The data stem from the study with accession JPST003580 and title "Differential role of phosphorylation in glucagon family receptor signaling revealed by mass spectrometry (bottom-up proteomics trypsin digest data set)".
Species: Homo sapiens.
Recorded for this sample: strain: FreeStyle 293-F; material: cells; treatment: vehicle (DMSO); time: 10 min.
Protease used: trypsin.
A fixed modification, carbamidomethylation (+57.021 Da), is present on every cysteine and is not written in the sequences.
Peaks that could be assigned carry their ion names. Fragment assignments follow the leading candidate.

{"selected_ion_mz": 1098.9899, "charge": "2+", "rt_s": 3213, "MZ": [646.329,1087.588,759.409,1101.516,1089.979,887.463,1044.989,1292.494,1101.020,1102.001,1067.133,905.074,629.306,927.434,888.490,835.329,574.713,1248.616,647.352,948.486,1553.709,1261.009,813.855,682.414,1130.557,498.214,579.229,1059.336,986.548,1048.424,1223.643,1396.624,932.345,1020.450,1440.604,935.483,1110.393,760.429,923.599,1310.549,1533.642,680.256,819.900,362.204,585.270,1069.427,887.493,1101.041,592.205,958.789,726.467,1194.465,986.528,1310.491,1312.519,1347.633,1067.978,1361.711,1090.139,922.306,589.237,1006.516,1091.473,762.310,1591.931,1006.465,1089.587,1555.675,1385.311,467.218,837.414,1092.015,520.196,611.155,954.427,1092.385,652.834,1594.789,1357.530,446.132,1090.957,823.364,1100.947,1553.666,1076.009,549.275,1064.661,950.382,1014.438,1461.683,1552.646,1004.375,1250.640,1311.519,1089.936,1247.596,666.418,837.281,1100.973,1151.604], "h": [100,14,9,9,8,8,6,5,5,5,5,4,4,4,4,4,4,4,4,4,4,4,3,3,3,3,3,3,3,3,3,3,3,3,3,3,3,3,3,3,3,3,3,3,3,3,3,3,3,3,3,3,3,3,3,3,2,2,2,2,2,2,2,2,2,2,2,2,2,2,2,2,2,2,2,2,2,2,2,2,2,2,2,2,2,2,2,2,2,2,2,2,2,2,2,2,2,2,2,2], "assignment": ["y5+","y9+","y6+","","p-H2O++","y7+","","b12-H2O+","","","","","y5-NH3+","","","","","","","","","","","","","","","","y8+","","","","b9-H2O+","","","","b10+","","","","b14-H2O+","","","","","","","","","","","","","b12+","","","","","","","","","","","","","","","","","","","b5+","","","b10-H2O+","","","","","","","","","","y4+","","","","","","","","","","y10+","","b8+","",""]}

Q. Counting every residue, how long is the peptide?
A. It contains 19 residues.

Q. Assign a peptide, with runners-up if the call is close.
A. STDESSDDLCTVQIPTSWR (confident, 99%)

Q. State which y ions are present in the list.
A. y4, y5, y6, y7, y8, y9 and y10.